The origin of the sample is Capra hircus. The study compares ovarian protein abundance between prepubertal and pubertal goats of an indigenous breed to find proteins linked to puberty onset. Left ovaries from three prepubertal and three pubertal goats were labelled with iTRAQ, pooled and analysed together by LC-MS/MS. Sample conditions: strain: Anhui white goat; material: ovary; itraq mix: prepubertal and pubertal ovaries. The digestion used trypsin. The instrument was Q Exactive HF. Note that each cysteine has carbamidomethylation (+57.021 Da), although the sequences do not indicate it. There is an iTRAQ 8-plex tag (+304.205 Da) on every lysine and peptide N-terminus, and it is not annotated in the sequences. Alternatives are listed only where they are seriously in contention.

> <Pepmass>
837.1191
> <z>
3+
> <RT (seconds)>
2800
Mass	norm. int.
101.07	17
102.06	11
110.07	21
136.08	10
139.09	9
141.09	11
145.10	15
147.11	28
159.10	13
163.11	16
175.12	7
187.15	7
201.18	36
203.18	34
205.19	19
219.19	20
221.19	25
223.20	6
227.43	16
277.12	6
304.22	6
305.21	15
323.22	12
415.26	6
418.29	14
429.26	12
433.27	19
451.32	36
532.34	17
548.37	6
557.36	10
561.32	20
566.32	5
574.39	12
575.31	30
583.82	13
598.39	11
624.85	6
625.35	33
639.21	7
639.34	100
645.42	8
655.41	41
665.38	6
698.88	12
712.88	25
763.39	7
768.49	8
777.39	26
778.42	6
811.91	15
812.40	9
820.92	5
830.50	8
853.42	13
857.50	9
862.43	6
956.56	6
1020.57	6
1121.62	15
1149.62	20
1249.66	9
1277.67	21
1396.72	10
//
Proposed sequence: IRPGEYEQFESTIGFK
Confidence: 99%
Modified residues: only the fixed ones; Calculated monoisotopic mass: 2508.3474 Da; Precursor error: -4.7 ppm; Matched intensity: 49%; Bonds covered: 13 of 15
Fragment ions:
immonium Q: 101.07
immonium E: 102.06
immonium Y: 136.08
intact tag: 305.21
b1: 418.29
b5(2+): 429.26
y1: 451.32
b2-17: 557.36
b2: 574.39
b7(2+): 575.31
y2: 598.39
b8(2+): 639.34
y3: 655.41
b9(2+): 712.88
y4: 768.49
b10(2+): 777.39
b11-18(2+): 811.91
b11-17(2+): 812.40
b11(2+): 820.92
b5: 857.50
b12-18(2+): 862.43
y6: 956.56
b6: 1020.57
a7: 1121.62
b7: 1149.62
b8: 1277.67